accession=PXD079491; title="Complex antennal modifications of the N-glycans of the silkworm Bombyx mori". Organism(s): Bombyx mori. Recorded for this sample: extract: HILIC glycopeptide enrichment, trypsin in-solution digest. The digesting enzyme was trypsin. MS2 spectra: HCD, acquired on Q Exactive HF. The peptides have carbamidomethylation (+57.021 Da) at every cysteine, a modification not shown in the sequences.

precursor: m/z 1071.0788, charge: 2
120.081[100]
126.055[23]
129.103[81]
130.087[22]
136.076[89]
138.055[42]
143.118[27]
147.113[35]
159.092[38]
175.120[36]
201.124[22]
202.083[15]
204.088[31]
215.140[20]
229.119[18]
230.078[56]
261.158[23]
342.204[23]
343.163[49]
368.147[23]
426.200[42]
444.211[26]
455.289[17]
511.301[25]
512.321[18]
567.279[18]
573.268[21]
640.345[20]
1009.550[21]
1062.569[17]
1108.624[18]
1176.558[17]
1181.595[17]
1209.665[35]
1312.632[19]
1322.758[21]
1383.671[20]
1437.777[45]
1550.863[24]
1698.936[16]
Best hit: NDLTFLDLTVQQIEHLNK
Reliability: 0.99
PTMs: none | Calculated mass: 2140.1164 Da | Precursor mass error: +12.4 ppm | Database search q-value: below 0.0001
Labelled peaks:
120.081[100] immonium F
126.055[23] unknown
129.103[81] y1-H2O
130.087[22] y1-NH3
136.076[89] unknown
138.055[42] unknown
143.118[27] unknown
147.113[35] y1
159.092[38] unknown
175.120[36] unknown
201.124[22] internal TV
202.083[15] a2
204.088[31] unknown
215.140[20] internal LT
229.119[18] internal DL
230.078[56] b2
261.158[23] y2
342.204[23] internal LDL
343.163[49] b3
368.147[23] unknown
426.200[42] b4-H2O
444.211[26] b4
455.289[17] unknown
511.301[25] y4
512.321[18] unknown
567.279[18] unknown
573.268[21] b5-H2O
640.345[20] y5
1009.550[21] y8
1062.569[17] unknown
1108.624[18] y9
1176.558[17] unknown
1181.595[17] unknown
1209.665[35] y10
1312.632[19] unknown
1322.758[21] y11
1383.671[20] unknown
1437.777[45] y12
1550.863[24] y13
1698.936[16] unknown